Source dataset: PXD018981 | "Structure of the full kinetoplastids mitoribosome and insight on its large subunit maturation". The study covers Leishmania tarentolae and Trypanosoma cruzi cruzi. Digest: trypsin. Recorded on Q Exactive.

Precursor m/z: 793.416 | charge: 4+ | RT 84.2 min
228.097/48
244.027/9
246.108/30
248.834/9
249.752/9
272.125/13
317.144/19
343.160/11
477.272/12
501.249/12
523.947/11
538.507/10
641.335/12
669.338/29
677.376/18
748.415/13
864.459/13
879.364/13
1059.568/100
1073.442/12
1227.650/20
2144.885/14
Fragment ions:
b3-H2O 228.097
b3 246.108
internal-AAE 272.125
b4 317.144
internal-AAAE 343.160
y5 477.272
internal-PKQM[Oxidation] 501.249
internal-PKQM[Oxidation]PA 669.338
y7 677.376
y8 748.415
y17^2 864.459
y11 1059.568
y13 1227.650
Call: SSAAAEAAQTKVQSIPKQM[Oxidation]PAPDVATVAATSK
Est. probability: 90%
Calculated monoisotopic mass: 3169.6289 Da
Share of listed intensity explained: 77%
Measured neutral mass: 3169.635 Da
Order not shown by the fragments: S1-A3, A5-I15, P16-M19, P20-A21, P22-V24, T26-V27, A28-K32